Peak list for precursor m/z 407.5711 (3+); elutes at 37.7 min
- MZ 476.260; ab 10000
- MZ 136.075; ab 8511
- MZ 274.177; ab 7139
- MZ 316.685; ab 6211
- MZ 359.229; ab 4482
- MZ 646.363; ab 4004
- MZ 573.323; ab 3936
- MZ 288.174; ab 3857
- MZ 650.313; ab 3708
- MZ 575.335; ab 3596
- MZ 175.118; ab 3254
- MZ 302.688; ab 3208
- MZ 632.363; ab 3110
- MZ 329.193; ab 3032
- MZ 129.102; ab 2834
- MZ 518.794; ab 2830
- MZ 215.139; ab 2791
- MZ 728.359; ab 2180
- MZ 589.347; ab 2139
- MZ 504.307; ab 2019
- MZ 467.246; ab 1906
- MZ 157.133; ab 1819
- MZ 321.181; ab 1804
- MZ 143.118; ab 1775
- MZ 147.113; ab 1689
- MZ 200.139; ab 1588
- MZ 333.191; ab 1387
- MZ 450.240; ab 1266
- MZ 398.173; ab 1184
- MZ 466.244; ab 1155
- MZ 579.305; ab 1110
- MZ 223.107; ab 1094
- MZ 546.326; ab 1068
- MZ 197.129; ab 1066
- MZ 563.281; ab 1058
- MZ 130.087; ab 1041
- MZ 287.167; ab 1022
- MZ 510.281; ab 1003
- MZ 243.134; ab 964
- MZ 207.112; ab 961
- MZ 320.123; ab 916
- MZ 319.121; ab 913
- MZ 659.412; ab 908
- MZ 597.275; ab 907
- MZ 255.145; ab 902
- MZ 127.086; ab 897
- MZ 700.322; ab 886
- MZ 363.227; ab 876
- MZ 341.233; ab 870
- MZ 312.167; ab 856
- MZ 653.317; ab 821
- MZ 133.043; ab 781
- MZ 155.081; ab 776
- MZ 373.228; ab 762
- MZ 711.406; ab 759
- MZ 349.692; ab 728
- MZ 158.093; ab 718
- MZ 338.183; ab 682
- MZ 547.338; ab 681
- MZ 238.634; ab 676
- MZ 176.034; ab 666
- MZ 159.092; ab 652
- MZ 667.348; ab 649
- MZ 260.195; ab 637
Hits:
* AIRPHGIFGPR, confident
Monoisotopic mass: 1219.6938 Da; Error: -1.9 ppm; Backbone bonds with an ion: 7 of 10; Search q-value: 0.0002; Peptide ends: one end was not made by the enzyme; Order taken from the database: A1-I2, P4-H5, G9-P10
Ion assignments:
- 157.133: a2+
- 158.093: y1-NH3+
- 175.118: y1+
- 238.634: y4++
- 255.145: y2-NH3+
- 288.174: b5++
- 312.167: y3-NH3+
- 316.685: b6++
- 329.193: y3+
- 341.233: b3+
- 373.228: b7++
- 476.260: y4+
- 504.307: int. IRPH
- 510.281: y9-NH3++
- 518.794: y9++
- 575.335: b5+
- 589.347: y5+
- 632.363: b6+
- 646.363: y6+

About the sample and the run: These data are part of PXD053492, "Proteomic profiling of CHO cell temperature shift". The sample is from Cricetulus griseus. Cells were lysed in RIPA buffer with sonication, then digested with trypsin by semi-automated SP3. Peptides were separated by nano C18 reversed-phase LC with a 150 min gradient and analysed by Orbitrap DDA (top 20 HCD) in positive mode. Conditions of this sample: strain: CHO-K1 (monoclonal antibody producing); material: cells; medium: SFM-II; treatment: 37 °C (no shift). Protease: trypsin. Mass spectrometer: Orbitrap Eclipse. Fragmentation method: HCD.